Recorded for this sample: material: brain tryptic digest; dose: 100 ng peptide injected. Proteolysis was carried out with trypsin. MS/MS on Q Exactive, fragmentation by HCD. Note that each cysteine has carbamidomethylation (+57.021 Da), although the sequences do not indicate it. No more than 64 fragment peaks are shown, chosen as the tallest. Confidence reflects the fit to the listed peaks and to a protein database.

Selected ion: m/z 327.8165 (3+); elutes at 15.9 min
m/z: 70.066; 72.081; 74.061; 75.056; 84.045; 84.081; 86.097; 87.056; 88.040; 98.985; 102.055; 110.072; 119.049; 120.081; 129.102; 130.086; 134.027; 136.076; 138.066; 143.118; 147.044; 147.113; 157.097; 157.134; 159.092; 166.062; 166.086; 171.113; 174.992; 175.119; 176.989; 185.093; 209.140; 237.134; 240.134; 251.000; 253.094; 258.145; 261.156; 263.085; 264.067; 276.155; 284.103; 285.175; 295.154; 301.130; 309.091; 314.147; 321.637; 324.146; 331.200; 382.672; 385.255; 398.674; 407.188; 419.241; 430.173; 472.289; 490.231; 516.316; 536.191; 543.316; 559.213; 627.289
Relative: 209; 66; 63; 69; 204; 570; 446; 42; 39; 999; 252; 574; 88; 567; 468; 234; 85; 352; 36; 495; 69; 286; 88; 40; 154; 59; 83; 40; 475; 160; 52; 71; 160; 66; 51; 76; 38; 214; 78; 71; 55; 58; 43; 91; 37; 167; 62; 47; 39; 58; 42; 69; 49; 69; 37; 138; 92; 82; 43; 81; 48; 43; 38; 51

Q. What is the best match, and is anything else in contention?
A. YHEEFEK
Posterior probability: 0.99

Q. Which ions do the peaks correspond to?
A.
* 74.061 = y_1++
* 84.045 = Imm-E-H2O
* 84.081 = Imm-K-NH3
* 102.055 = Imm-E
* 110.072 = Imm-H
* 120.081 = Imm-F
* 129.102 = y_1-H2O
* 130.086 = y_1-NH3
* 136.076 = Imm-Y
* 147.113 = y_1
* 258.145 = y_2-H2O
* 276.155 = y_2
* 301.130 = b_2
* 430.173 = b_3
* 559.213 = b_4